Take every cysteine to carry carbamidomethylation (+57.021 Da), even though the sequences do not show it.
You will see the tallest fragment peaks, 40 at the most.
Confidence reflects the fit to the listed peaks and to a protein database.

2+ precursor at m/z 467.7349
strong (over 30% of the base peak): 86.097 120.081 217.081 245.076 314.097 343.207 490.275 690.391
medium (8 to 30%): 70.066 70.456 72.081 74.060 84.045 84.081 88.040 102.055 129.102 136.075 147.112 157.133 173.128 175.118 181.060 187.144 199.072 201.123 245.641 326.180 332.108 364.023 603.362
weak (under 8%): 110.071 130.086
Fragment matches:
175.118	y1 +R
343.207	y3 +PA
490.275	y4 +F
245.641	y4 2+
603.362	y5 +L
690.391	y6 +S
245.076	b2 +DE
332.108	b3 +S
326.180	y3-NH3
314.097	b3-H2O
88.040	a1
217.081	a2
173.128	internal SL-CO
201.123	internal SL
70.066	Imm-P
84.045	Imm-E-H2O
86.097	Imm-L/I
102.055	Imm-E
120.081	Imm-F
Ranking:
1. DESLFPAR (secure, 99%)
Chemical formula: C41H63N11O14
Explained intensity: 79%
Bonds covered: 5 of 7
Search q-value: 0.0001
Protein: Inositol 1,4,5-trisphosphate-gated calcium channel ITPR3 (ITPR3, Q14573)
Neutral mass: 933.455 Da
Residues the ladder does not order: D1-E2, P6-A7

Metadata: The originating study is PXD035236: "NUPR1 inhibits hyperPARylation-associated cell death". The sample was sourced from Homo sapiens. The peptides result from digestion with trypsin. Precursors were fragmented using HCD; instrument: Q Exactive Plus.